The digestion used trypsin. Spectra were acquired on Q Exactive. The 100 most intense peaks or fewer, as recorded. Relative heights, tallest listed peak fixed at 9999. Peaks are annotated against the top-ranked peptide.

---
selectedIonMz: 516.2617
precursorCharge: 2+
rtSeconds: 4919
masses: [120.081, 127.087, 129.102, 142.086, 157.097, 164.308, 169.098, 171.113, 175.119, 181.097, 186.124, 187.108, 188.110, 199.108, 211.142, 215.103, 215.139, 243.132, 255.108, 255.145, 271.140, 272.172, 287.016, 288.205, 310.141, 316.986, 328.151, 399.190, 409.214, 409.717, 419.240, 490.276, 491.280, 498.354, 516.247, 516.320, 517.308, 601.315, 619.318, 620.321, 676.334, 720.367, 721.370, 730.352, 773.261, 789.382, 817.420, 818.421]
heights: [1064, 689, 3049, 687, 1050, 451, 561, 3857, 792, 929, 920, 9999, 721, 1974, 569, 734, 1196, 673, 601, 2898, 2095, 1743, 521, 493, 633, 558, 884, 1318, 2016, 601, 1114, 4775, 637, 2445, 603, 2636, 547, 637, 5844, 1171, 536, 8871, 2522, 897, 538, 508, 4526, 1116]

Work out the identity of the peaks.
- imm. F, 120.081
- PT-CO internal, 171.113
- y1, 175.119
- PT-H2O internal, 181.097
- a2, 187.108
- a2 M+1, 188.110
- PT internal, 199.108
- b2, 215.103
- y2-NH3, 255.145
- y2, 272.172
- PTE-H2O internal, 310.141
- PTE internal, 328.151
- PTEA internal, 399.190
- y7++, 409.214
- y7++ M+1, 409.717
- y3, 419.240
- y4, 490.276
- y4 M+1, 491.280
- y5-H2O, 601.315
- y5, 619.318
- y5 M+1, 620.321
- y6, 720.367
- y6 M+1, 721.370
- y7, 817.420
- y7 M+1, 818.421

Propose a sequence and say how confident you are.
DVPTEAFPR - 0.99

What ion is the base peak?
It is a2 at m/z 187.108: the first 2 residues (DV), charge 1+, minus CO.